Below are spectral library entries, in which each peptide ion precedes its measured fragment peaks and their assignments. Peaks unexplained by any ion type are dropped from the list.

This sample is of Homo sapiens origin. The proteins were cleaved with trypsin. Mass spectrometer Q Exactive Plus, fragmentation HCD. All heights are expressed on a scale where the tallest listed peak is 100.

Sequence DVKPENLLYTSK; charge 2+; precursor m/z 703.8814
129.103	100	y1-H2O
130.087	5	y1-NH3
136.076	7	immonium Y
147.113	7	y1
187.108	11	a2
216.134	2	y2-H2O
234.145	7	y2
335.193	6	y3
341.146	5	internal PEN
454.230	7	internal PENL
498.256	9	y4
532.785	4	y9 2+
567.315	5	internal PENLL
596.833	7	y10 2+
611.340	4	y5
730.378	4	internal PENLLY
967.516	2	y8
1046.554	3	y9-H2O
1064.563	32	y9
Reliability: firm

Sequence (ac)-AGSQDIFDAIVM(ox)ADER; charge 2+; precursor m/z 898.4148
101.072	16	immonium Q
175.119	26	y1
216.098	15	internal SQ
230.111	21	a3
240.096	26	b3-H2O
244.093	32	internal QD
258.108	29	b3
304.162	36	y2
331.126	19	internal SQD
388.145	100	internal GSQD
483.184	37	b5-H2O
490.224	37	y4
501.194	96	b5
614.276	27	b6
637.263	27	y5
672.332	55	y6-CH4SO
736.326	48	y6
785.415	20	y7-CH4SO
920.440	25	y8
971.479	30	y9-CH4SO
1035.471	35	y9
1118.538	73	y10-CH4SO
1182.559	39	y10
Reliability: firm

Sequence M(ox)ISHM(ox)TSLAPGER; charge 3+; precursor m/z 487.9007
110.072	31	immonium H
175.119	37	y1
229.621	32	y4 2+
233.131	18	a2
284.123	8	internal PGE
361.185	16	y3
441.210	18	y4-NH3
458.236	100	y4
529.273	38	y5
642.354	19	y6
729.388	10	y7
820.329	10	b7
Reliability: firm